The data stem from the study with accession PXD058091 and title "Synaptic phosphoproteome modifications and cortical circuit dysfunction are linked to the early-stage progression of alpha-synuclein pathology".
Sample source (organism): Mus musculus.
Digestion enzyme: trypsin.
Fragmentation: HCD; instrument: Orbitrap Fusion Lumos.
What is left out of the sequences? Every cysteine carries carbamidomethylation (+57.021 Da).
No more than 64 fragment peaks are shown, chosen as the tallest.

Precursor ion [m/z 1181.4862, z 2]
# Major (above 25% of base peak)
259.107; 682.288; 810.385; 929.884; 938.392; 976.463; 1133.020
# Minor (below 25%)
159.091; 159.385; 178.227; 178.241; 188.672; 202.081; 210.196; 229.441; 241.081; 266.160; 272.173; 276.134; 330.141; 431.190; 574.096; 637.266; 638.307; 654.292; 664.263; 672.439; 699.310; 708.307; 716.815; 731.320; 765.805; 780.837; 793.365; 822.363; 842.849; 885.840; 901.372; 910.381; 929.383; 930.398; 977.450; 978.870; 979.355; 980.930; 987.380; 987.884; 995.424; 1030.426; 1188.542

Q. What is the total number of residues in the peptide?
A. A total of 20 residues.

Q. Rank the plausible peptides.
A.
1. SNQTNHKPS(ph)PDQDEEEGIWA, 0.99

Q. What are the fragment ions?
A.
m/z 276.134: y2
m/z 202.081: b2
m/z 330.141: b3
m/z 431.190: b4
m/z 682.288: b6
m/z 810.385: b7
m/z 987.380: b17++
m/z 793.365: b7-NH3
m/z 976.463: b9-H3PO4
m/z 1188.542: b11-H3PO4
m/z 780.837: b14-H3PO4++
m/z 885.840: b15-NH3++
m/z 938.392: b17-H3PO4++
m/z 978.870: b17-NH3++
m/z 654.292: a6
m/z 266.160: HK internal
m/z 159.091: imm(W)
m/z 987.884: b17++ isotope